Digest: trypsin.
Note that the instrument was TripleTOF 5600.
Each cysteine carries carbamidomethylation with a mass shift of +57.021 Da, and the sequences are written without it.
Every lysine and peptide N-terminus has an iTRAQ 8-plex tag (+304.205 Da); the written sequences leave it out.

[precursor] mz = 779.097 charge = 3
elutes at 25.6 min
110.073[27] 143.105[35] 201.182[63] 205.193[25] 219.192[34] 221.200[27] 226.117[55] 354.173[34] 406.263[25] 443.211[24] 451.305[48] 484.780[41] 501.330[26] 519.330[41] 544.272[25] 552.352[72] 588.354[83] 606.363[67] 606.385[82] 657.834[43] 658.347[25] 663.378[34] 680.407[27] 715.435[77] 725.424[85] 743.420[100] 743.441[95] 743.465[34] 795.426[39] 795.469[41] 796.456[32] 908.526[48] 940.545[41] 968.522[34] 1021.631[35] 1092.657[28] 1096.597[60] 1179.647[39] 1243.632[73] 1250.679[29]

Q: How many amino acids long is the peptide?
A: Its length is 15 residues.

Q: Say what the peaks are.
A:
ion	m/z
y5	908.526
y6	1021.631
y7	1092.657
b1	406.263
b3	606.385
b4	743.441
b6 2+	484.780
b7	1096.597
b8	1243.632
b9 2+	657.834
b2-H2O	501.330
b3-H2O	588.354
b4-H2O	725.424
b8-CH4SO	1179.647
b9-CH4SO	1250.679
imm. H	110.073

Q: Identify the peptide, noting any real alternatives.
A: TLSHPQQM[+15.9949]ALLDQTK (very strong)